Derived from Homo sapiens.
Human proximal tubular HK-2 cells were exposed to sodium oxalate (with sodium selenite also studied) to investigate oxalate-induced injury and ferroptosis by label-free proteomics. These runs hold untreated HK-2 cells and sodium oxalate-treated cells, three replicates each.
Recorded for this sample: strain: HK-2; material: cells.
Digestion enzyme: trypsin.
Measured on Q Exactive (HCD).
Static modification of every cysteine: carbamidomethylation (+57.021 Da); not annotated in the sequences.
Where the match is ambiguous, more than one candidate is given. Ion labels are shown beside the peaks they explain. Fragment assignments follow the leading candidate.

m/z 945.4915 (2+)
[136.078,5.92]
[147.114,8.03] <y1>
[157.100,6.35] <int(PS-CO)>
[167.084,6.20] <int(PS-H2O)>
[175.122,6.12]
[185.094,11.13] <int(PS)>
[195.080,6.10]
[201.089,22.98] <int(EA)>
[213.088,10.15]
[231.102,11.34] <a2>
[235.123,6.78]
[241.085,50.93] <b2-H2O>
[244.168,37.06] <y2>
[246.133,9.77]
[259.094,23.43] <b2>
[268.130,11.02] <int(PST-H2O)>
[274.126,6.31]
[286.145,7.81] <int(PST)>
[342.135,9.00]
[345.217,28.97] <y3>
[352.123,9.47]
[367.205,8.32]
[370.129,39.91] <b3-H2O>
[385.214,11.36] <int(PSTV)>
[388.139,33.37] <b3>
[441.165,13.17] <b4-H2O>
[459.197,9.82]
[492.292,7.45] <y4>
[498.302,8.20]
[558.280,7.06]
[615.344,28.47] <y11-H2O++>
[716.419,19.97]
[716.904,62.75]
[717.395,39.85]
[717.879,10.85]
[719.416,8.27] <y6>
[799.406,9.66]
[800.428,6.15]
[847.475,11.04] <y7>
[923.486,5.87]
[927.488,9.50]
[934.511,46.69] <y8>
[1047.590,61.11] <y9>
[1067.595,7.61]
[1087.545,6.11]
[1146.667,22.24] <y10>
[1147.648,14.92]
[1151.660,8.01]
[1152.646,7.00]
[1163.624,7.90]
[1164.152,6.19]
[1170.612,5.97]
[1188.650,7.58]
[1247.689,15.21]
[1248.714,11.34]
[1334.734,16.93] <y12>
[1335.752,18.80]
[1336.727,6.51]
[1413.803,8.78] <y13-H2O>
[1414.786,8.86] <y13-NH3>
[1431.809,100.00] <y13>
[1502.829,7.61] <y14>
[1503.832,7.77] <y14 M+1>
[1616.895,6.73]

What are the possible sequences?
EEEAPSTVLSQNLFTPK, probability 99%

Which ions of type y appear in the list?
y1, y2, y3, y4, y6, y7, y8, y9, y10, y12, y13 and y14.

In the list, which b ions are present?
b2 and b3.

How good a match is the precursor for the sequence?
By calculation the m/z is 945.4782, which means an error of +14.1 ppm.

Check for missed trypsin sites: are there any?
Count: 0.